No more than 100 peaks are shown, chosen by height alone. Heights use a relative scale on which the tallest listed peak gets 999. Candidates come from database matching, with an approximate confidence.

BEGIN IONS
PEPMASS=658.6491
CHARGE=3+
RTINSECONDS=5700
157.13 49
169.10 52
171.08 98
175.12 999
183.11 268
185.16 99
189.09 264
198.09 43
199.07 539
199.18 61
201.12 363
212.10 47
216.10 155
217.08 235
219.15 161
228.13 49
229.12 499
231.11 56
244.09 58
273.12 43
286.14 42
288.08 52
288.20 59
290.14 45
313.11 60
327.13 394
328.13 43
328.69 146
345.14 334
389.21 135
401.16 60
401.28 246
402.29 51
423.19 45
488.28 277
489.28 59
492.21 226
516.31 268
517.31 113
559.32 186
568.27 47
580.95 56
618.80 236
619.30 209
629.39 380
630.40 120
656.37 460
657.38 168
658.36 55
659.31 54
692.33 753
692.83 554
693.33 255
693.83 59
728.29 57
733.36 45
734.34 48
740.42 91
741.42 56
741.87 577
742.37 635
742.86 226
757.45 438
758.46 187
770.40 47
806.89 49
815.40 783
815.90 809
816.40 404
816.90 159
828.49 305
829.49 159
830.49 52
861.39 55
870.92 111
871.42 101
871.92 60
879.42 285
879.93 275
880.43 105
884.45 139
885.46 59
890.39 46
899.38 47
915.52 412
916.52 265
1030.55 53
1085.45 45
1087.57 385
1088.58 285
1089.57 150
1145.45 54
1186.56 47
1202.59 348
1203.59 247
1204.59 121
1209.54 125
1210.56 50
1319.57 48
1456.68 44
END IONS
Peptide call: no peptide assigned
Neutral mass: 1972.925 Da

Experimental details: Enzymatic digestion was performed using trypsin. The mass spectrometer was Q Exactive.